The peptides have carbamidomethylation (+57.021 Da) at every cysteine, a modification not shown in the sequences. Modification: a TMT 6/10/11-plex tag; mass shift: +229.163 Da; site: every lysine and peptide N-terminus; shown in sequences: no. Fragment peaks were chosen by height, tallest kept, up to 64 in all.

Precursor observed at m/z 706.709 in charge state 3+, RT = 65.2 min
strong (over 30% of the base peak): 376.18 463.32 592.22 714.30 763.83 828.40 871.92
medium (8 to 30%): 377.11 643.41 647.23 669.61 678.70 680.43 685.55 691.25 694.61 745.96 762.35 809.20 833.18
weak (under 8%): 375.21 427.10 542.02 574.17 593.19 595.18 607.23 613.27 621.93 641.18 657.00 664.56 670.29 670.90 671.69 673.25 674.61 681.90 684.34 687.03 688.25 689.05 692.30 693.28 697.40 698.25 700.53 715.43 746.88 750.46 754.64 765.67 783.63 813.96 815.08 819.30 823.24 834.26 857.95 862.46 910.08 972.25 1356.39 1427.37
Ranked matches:
#1 EGSGWSPPESLAVESK, probability 99%
Modified residues: only the fixed ones
Chemical formula: C88[13C]8H150N20[15N]2O31
Calculated mass: 2117.1046 Da
Explained intensity: 71%
Source protein: CST complex subunit CTC1 (Ctc1, Q5SUQ9)
Location: 772-787
Organism: Mus musculus
Order not fixed by the main ion series: E1-S6, P7-L11
Interpreted peaks:
m/z 376.18: y1
m/z 463.32: y2
m/z 592.22: y3
m/z 691.25: y4
m/z 762.35: y5
m/z 643.41: y10(2+)
m/z 833.18: b6
m/z 678.70: b11(2+)
m/z 714.30: b12(2+)
m/z 763.83: b13(2+)
m/z 828.40: b14(2+)
m/z 871.92: b15(2+)
m/z 574.17: y3-H2O
m/z 673.25: y4-H2O
m/z 613.27: b10-H2O(2+)
m/z 669.61: b11-H2O(2+)
m/z 819.30: b14-H2O(2+)
m/z 377.11: y1 isotope
m/z 593.19: y3 isotope
m/z 692.30: y4 isotope
m/z 834.26: b6 isotope

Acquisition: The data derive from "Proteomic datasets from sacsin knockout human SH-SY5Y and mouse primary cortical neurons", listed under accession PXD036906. Source species: Mus musculus. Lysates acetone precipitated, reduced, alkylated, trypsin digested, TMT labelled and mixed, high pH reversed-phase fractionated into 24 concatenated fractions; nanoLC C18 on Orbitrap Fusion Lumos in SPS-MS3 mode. Proteins were subjected to digestion with trypsin. Dissociation method: CID. Fragment m/z values are accurate only to about 0.5.